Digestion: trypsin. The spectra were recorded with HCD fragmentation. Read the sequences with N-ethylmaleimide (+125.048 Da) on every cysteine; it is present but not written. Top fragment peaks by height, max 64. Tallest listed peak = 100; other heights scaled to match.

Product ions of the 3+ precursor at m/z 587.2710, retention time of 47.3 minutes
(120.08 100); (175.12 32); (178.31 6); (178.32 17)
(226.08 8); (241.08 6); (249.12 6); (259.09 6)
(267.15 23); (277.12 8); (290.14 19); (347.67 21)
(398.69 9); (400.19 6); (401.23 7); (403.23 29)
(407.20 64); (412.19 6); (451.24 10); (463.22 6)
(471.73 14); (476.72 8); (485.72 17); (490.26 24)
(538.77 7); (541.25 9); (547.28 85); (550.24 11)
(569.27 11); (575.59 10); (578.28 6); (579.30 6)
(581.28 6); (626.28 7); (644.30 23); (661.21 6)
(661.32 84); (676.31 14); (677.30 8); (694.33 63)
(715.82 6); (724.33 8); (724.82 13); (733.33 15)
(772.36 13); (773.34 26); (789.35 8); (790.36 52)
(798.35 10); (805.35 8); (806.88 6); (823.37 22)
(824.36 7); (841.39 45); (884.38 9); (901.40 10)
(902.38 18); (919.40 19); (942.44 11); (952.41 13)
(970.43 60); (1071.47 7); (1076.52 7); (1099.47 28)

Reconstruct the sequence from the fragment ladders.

Precursor record: m/z 587.2710 | charge 3+ | neutral mass 1758.791 Da.

y-ion series, C-terminus onward, starting at 19.018 (water plus a proton):
y1 175.12: +156.10 = R
y2 290.14: +115.02 = D
y3 403.23: +113.09 = L/I
y4 490.26: +87.03 = S
y5 547.28: +57.02 = G
y6 661.32: +114.04 = N
y7 790.36: +129.04 = E
y8 919.40: +129.04 = E
Mass difference, last y ion to MH+: 840.40 = unidentified residues

Beginning at a proton (1.007), read the b ions from the N-terminus:
b ion 451.24: +450.23 = unidentified residues
b ion 579.30: +128.06 = Q
b ion 694.33: +115.03 = D
b ion 841.39: +147.06 = F
b ion 970.43: +129.04 = E
b ion 1099.47: +129.04 = E

What the steps support is [gap 450.23]QDFEENGSLDR; they leave the rest open. Leu and Ile weigh the same, so both are written L.

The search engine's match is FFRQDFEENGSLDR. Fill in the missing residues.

Gap 450.23 -> FFR (450.238)
Total: 1758.796 Da calculated, 1758.791 Da from the precursor.

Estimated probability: 99%
What each peak is: y1 = 175.12; y2 = 290.14; y3 = 403.23; y4 = 490.26; y5 = 547.28; y6 = 661.32; y7 = 790.36; y8 = 919.40; y12 2+ = 733.33; b3 = 451.24; b4 = 579.30; b5 = 694.33; b5 2+ = 347.67; b6 = 841.39; b7 = 970.43; b7 2+ = 485.72; b8 = 1099.47; b8 2+ = 550.24; y6-NH3 = 644.30; y7-H2O = 772.36; y7-NH3 = 773.34; y8-H2O = 901.40; y8-NH3 = 902.38; y12-H2O 2+ = 724.33; y12-NH3 2+ = 724.82; y13-NH3 2+ = 798.35; b5-H2O = 676.31; b5-NH3 = 677.30; b6-NH3 = 824.36; b6-H2O 2+ = 412.19; b7-H2O 2+ = 476.72; a2 = 267.15; a7 = 942.44; int. EE-H2O = 241.08; int. FE-CO = 249.12; int. EE = 259.09; int. FE = 277.12; int. RQD = 400.19; imm. F = 120.08